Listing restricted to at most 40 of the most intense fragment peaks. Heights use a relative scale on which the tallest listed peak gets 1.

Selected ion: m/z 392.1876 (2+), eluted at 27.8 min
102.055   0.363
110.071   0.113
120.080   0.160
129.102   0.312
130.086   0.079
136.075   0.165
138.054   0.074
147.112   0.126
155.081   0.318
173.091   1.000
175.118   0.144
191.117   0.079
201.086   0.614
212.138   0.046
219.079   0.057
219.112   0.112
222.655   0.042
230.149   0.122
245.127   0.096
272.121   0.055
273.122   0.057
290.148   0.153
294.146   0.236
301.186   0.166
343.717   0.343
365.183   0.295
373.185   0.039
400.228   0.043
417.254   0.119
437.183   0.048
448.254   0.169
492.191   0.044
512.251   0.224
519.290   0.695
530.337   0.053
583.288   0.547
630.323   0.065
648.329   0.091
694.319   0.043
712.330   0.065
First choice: AEAFAM[Oxidation]K
Posterior probability: 99%
Theoretical neutral mass: 782.3633 Da; Share of listed intensity explained: 77%; Backbone bonds with an ion: 6 of 6; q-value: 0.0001; Order taken from the database: none
Assigned peaks: 102.055 -> E immonium | 120.080 -> F immonium | 129.102 -> y1-H2O | 130.086 -> y1-NH3 | 147.112 -> y1 | 173.091 -> a2 | 191.117 -> internal-AF-CO | 201.086 -> b2 | 219.079 -> internal-AM[Oxidation] | 219.112 -> internal-AF | 230.149 -> y2-CH4SO | 272.121 -> b3 | 290.148 -> internal-AFA | 294.146 -> y2 | 301.186 -> y3-CH4SO | 365.183 -> y3 | 437.183 -> internal-AFAM[Oxidation] | 448.254 -> y4-CH4SO | 512.251 -> y4 | 519.290 -> y5-CH4SO | 583.288 -> y5 | 648.329 -> y6-CH4SO | 694.319 -> y6-H2O | 712.330 -> y6

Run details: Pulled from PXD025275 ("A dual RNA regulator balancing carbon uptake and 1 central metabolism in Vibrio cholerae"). Species sampled: Vibrio cholerae O1 biovar El Tor str. N16961. Sample conditions: material: cell lysate immunoprecipitate; genotype: wild type with SPA-tagged vcdP over-expression plasmid; treatment: anti-FLAG pull-down; medium: LB; time: mid-log phase. The protease here was trypsin. Spectra were acquired by HCD fragmentation; the instrument was Q Exactive Plus.